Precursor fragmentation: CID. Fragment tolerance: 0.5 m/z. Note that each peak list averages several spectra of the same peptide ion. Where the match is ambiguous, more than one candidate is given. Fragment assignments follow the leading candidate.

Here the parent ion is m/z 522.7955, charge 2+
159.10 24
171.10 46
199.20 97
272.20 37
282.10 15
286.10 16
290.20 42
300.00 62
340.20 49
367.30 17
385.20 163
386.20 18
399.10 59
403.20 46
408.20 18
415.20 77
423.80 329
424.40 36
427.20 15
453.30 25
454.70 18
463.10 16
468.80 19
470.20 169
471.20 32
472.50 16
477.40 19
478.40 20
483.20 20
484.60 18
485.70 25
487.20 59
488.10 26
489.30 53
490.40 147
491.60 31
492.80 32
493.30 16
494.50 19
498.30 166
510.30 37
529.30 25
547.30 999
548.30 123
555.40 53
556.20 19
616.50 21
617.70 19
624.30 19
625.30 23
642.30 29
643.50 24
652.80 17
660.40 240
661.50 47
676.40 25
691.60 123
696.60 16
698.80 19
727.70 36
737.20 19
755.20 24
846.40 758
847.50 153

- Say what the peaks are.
  159.10 = W immonium, 171.10 = a(2), 199.20 = b(2), 272.20 = y(2)-H2O, 290.20 = y(2), 385.20 = b(3), 403.20 = y(3), 423.80 = y(7)(2+), 490.40 = y(4), 498.30 = b(4), 529.30 = y(5)-H2O, 547.30 = y(5), 548.30 = y(5) iso1, 555.40 = b(5), 660.40 = y(6), 661.50 = y(6) iso1, 846.40 = y(7), 847.50 = y(7) iso1

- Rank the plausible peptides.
  VVWLGSLDR
Estimated probability: 99%

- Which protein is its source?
  Coronin-like protein crn1 (crn1, O13923), residues 225 to 233.

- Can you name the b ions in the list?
  b2, b3, b4 and b5.